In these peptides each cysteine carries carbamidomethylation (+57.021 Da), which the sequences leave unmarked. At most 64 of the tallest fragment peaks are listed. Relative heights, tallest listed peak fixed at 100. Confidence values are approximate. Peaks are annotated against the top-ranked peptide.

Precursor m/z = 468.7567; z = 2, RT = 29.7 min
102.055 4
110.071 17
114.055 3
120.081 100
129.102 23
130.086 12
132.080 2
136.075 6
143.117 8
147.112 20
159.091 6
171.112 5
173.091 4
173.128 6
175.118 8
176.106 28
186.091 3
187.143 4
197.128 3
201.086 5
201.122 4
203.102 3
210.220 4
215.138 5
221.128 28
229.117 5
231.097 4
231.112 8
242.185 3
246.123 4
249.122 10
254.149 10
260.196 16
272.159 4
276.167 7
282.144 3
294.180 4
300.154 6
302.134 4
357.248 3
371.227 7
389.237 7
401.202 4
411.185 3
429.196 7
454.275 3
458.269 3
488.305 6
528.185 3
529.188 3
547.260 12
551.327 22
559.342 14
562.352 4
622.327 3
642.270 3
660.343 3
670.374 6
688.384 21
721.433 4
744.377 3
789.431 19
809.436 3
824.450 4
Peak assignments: y1+ +K at 147.112 | y2+ +L at 260.196 | y3+ +E at 389.237 | y4+ +V at 488.305 | y5+ +A at 559.342 | y6+ +E at 688.384 | y7+ +T at 789.431 | b2+ +FT at 249.122 | y1-H2O+ at 129.102 | y1-NH3+ at 130.086 | y2-H2O+ at 242.185 | y3-H2O+ at 371.227 | y6-H2O+ at 670.374 | b2-H2O+ at 231.112 | a2+ at 221.128 | int AV-CO at 143.117 | int AV at 171.112 | int EA-CO at 173.091 | int EA at 201.086 | int VE-CO at 201.122 | int TE-CO at 203.102 | int VE at 229.117 | int TE at 231.097 | int EAV-H2O at 282.144 | int EAV at 300.154 | int TEA at 302.134 | int TEAV at 401.202 | int EAVE at 429.196 | imm(E) at 102.055 | imm(F) at 120.081
Match: FTEAVELK
Confidence: near certain
Modifications: none
Molecular formula: C43H69N9O14
Monoisotopic mass: 935.4964 Da
Intensity explained: 65%
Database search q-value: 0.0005
Peptide ends: one end was not made by the enzyme
Order taken from the database: none

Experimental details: Sample species: Actinia fragacea. Sample conditions: extract: SDT buffer protein extract, trypsin digest. Digestion enzyme: trypsin. Acquired on Q Exactive HF.